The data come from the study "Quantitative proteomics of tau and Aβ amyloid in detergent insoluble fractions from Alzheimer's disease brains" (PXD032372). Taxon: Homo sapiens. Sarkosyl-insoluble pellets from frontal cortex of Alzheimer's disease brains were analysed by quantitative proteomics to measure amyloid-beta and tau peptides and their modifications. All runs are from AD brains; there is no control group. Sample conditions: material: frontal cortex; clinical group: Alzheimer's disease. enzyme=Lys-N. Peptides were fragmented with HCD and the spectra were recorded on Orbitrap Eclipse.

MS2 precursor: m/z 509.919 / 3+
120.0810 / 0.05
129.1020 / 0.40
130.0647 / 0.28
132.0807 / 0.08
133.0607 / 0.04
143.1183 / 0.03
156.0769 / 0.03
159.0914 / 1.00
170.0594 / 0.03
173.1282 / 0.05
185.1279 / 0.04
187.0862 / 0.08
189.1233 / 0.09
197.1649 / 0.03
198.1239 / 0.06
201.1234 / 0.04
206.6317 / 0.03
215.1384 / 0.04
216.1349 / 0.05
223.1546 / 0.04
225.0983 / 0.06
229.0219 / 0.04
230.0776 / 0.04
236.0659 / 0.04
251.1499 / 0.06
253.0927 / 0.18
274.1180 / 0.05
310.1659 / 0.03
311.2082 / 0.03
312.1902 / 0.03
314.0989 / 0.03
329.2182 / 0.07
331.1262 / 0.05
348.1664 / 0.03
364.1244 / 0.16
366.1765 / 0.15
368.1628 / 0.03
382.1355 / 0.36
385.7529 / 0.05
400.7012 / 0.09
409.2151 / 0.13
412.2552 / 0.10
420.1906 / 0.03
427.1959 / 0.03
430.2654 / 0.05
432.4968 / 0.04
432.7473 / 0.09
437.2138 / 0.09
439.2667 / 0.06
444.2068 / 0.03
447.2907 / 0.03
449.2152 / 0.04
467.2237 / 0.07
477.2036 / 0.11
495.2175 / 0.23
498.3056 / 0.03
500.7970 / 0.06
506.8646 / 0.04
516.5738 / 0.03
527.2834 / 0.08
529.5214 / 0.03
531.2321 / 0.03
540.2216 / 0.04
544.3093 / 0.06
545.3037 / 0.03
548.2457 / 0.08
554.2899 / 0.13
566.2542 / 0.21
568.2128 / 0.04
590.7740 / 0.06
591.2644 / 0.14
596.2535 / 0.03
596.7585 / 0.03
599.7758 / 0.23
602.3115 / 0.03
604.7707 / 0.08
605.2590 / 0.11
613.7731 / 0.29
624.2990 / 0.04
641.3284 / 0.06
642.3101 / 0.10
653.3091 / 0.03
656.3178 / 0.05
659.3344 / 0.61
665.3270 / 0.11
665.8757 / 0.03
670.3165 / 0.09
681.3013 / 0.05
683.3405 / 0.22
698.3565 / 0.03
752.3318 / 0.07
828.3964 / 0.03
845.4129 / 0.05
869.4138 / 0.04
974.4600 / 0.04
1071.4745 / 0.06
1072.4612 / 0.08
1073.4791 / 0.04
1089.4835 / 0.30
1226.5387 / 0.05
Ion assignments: y2 = 189.12 | y4 = 439.27 | y5 = 554.29 | y6 = 683.34 | y7 = 869.41 | y12^3 = 467.22 | b2 = 216.13 | b3 = 329.22 | b4 = 430.27 | b5 = 544.31 | b6 = 659.33 | b7 = 845.41 | b8 = 974.46 | b9 = 1089.48 | b10 = 1226.54 | b10^2 = 613.77 | b11^2 = 670.32 | y6-H2O = 665.33 | y10-H2O^2 = 591.26 | b2-H2O = 198.12 | b3-H2O = 311.21 | b3-NH3 = 312.19 | b4-H2O = 412.26 | b4-H2O^2 = 206.63 | b5-NH3 = 527.28 | b6-H2O = 641.33 | b6-NH3 = 642.31 | b7-NH3 = 828.40 | b9-H2O = 1071.47 | b9-NH3 = 1072.46 | b10-H2O^2 = 604.77 | b10-NH3^2 = 605.26 | int(SL-CO) = 173.13 | int(LA) = 185.13 | int(SL) = 201.12 | int(LT) = 215.14 | int(HL-CO) = 223.15 | int(DH-CO) = 225.10 | int(ND) = 230.08 | int(HL) = 251.15 | int(DH) = 253.09 | int(TND) = 331.13 | int(EDH-H2O) = 364.12 | int(DHL) = 366.18 | int(EDH) = 382.14 | int(DHLA) = 437.21 | int(LTND) = 444.21 | int(EDHL) = 495.22 | int(WEDH) = 568.21 | imm W = 159.09
Putative peptide: KSLTNDWEDHLAV (high, 99%)
Mods: none | Chemical formula: C67H102N18O23 | Calculated monoisotopic mass: 1526.7365 Da | Matched intensity: 65% | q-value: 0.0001 | Residues the ladder does not order: A12-V13